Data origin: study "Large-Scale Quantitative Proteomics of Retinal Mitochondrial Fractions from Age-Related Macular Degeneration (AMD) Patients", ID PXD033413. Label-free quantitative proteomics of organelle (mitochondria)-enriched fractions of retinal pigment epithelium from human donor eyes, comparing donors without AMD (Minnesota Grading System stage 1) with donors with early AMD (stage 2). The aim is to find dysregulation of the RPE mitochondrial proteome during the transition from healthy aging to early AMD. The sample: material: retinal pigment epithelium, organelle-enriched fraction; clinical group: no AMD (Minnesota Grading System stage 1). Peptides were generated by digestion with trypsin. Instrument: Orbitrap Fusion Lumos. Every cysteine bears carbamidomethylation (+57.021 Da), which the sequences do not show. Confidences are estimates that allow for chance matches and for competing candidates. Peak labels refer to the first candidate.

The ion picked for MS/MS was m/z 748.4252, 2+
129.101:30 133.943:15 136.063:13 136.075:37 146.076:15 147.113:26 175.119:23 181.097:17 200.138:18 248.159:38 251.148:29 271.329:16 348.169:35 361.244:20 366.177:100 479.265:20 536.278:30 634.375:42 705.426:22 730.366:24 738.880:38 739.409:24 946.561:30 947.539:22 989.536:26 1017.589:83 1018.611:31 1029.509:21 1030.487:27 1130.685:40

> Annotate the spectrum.
y1 +K = 147.113; y2 +T = 248.159; y3 +L = 361.244; y7 = 705.426; y9 +QL = 946.561; y10 +A = 1017.589; y11 +L = 1130.685; y12^2+ +H = 634.375; b3 +EVH = 366.177; b4 +L = 479.265; y1-H2O = 129.101; b3-H2O = 348.169; p-H2O^2+ = 739.409

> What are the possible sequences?
EVHLAQLTAATLTK (confident, 99%)

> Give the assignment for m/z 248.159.
That peak, m/z 248.159, is y2: the last 2 residues (TK), charge 1+.

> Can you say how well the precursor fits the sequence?
A theoretical m/z of 748.4276 puts the error at -3.2 ppm.

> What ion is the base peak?
m/z 366.177, ion b3, the first 3 residues (EVH), charge 1+.

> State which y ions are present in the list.
y1, y2, y3, y7, y9, y10, y11 and y12.